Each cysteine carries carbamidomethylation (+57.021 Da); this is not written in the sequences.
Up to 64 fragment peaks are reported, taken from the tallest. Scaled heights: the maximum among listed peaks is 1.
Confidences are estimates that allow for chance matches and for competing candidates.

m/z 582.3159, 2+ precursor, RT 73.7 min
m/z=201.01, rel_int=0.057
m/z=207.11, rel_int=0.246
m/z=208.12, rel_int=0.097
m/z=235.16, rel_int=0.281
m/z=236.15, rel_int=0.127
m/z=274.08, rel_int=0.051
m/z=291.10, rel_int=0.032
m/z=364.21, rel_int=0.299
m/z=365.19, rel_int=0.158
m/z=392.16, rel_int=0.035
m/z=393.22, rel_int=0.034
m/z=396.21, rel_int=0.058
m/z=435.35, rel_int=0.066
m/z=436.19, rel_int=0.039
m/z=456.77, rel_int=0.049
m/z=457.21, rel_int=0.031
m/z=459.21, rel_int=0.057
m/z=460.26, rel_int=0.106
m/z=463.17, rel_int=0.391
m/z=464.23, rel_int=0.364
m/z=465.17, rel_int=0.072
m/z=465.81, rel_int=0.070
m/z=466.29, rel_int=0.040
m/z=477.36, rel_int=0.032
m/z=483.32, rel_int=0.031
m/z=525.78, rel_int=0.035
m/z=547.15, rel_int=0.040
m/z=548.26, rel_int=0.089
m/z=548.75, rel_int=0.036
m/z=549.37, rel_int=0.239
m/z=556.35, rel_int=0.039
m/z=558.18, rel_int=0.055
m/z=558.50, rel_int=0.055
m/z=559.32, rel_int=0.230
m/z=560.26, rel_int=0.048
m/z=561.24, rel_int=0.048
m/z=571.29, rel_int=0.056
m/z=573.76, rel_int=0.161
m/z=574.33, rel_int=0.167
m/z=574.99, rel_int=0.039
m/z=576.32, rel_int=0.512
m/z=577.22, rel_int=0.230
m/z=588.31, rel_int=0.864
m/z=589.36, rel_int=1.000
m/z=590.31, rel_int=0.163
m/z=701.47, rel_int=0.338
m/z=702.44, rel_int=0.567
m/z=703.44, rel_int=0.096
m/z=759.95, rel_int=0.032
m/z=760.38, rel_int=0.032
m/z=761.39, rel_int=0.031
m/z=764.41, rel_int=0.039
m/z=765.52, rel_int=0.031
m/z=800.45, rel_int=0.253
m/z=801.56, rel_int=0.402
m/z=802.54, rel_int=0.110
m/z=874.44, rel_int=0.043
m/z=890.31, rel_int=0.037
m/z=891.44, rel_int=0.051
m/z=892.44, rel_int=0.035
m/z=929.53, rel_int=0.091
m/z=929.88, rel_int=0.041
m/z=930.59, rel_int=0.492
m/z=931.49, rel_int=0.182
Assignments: 291.10 -> y3, 588.31 -> y6, 701.47 -> y7, 800.45 -> y8, 929.53 -> y9, 235.16 -> b2, 364.21 -> b3, 463.17 -> b4, 576.32 -> b5, 760.38 -> b7, 930.59 -> b9, 274.08 -> y3-NH3, 571.29 -> y6-NH3, 207.11 -> a2, 435.35 -> a4, 577.22 -> b5 iso1, 931.49 -> b9 iso1
Candidate peptides:
  AYEVLPSLGSK 0.99
PTMs: none
Mass error: -5.3 ppm
Backbone bonds with an ion: 7 of 10
Species: Prymnesium parvum
Measured neutral mass: 1162.617 Da
Residues whose order the peaks leave open: A1-Y2, P6-S7, S10-K11

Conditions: Organism(s): Prymnesium parvum. Experimental condition: strain: 12B1; material: lyophilized cell pellet; extract: tryptic peptides (urea/SDS lysate). Enzymatic digestion was performed using trypsin. The mass spectrometer used was Orbitrap Fusion, with CID as the fragmentation method. Fragment m/z values are accurate only to about 0.5.